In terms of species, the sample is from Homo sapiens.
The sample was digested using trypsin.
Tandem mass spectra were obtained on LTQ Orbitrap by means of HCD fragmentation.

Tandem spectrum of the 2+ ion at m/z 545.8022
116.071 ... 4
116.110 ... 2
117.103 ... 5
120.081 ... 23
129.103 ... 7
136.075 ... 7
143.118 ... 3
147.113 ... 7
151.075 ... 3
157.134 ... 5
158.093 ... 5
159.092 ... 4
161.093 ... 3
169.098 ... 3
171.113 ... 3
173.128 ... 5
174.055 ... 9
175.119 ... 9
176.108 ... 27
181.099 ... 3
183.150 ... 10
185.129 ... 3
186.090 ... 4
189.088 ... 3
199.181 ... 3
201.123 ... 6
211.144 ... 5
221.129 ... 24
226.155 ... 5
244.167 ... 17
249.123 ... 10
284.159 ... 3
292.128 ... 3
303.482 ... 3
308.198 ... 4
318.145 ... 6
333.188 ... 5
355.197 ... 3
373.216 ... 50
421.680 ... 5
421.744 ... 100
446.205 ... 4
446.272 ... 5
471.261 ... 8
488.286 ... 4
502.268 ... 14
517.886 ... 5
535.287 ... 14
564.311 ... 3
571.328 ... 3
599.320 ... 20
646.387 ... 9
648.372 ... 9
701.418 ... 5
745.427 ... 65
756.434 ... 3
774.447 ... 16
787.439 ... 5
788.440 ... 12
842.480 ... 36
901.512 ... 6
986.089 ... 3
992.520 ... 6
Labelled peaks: 120.081 is Imm-F, 129.103 is y(1)-H2O, 136.075 is Imm-Y, 147.113 is y(1), 183.150 is internal-PI-CO, 211.144 is internal-PI, 221.129 is a(2), 226.155 is y(2)-H2O, 244.167 is y(2), 249.123 is b(2), 292.128 is internal-YQ, 308.198 is internal-PPI, 355.197 is y(3)-NH3, 373.216 is y(6)²⁺, 421.744 is y(7)²⁺, 471.261 is internal-PPIY, 502.268 is internal-PIYQ, 535.287 is y(4), 599.320 is internal-PPIYQ, 648.372 is y(5), 745.427 is y(6), 842.480 is y(7)
Peptide candidates:
#1 FTPPIYQPK [near certain, 99%]
Modified residues: none
Molecular formula: C54H79N11O13
Calculated monoisotopic mass: 1089.5859 Da
Precursor error: +3.6 ppm
Cleavages seen: 6 of 8
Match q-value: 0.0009
Protein match: Large ribosomal subunit protein mL45 (MRPL45, Q9BRJ2)
Position in protein: 41-49
Species: Homo sapiens
Order taken from the database: F1-T2, Y6-Q7